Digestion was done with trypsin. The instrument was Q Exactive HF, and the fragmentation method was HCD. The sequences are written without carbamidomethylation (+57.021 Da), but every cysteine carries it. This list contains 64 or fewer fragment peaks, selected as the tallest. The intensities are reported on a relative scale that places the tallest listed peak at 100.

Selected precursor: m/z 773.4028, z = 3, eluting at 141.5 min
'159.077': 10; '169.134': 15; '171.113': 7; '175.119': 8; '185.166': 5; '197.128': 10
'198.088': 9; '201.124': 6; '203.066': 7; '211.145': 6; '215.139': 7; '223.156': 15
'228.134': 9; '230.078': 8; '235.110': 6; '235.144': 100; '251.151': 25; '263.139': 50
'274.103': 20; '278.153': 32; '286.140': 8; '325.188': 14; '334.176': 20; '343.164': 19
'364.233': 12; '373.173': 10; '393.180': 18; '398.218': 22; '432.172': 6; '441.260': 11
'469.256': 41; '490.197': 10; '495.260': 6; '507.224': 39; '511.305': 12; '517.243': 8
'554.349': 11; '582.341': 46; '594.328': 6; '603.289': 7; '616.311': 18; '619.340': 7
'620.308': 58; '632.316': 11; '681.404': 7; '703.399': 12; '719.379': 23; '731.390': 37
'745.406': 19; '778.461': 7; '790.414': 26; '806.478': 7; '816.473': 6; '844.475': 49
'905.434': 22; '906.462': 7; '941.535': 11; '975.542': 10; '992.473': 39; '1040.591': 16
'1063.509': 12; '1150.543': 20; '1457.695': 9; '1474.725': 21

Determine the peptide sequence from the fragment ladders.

The neutral mass is 2317.187 Da for the 3+ precursor at m/z 773.4028.

The y series goes from the C-terminus, and its starting value is water plus a proton (19.018):
y2 278.153: +259.135 = a gap that fits K + M (order open)
y3 393.180: +115.027 = D
y4 507.224: +114.044 = N
y5 620.308: +113.084 = L/I
y6 719.379: +99.071 = V
y7 790.414: +71.035 = A
y8 905.434: +115.020 = D
y9 992.473: +87.039 = S
y10 1063.509: +71.036 = A
y11 1150.543: +87.034 = S
y? 1474.725: +324.182 = a stretch that the mass alone does not identify
Taking the last y ion from MH+ leaves 843.47 = a stretch that the mass alone does not identify

For the b series, read from the N-terminus and start from a proton (1.007):
b2 263.139: +262.132 = a gap that fits V + Y (order open)
b3 334.176: +71.037 = A
b5 594.328: +260.152 = a gap that fits F + L/I (order open)
b6 731.390: +137.062 = H
b7 844.475: +113.085 = L/I
b8 941.535: +97.060 = P
b9 1040.591: +99.056 = V

The complement of y 1150.543 lies 128.07 from b 1040.591: Q

Partial sequence: <gap 262.132>A<gap 260.152>HLPVQSASDAVLND<gap 259.135>. L stands for leucine or isoleucine, which have the same mass.

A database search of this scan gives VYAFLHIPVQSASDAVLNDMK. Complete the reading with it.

VY weighs 262.132, for the gap of 262.132.
FL weighs 260.152, for the gap of 260.152.
MK weighs 259.135, for the gap of 259.135.
Calculated mass 2317.178 Da; observed 2317.187 Da.

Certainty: 99%
Assignments: 278.153 y2; 393.180 y3; 507.224 y4; 620.308 y5; 719.379 y6; 790.414 y7; 905.434 y8; 992.473 y9; 1063.509 y10; 1150.543 y11; 1474.725 y14; 263.139 b2; 334.176 b3; 594.328 b5; 731.390 b6; 844.475 b7; 941.535 b8; 1040.591 b9; 490.197 y4-NH3; 1457.695 y14-NH3; 619.340 b11-H2O++; 235.144 a2; 816.473 a7; 159.077 SA internal; 169.134 PV-CO internal; 171.113 AV internal; 197.128 PV internal; 203.066 SD internal; 211.145 IP internal; 223.156 LH-CO internal; 228.134 VQ internal; 230.078 ND internal; 235.110 YA internal; 251.151 LH internal; 274.103 ASD internal; 286.140 DAV internal; 325.188 PVQ internal; 343.164 LND internal; 364.233 LHI internal; 373.173 SDAV internal; 398.218 FLH internal; 469.256 AFLH internal; 495.260 YAFL internal; 511.305 FLHI internal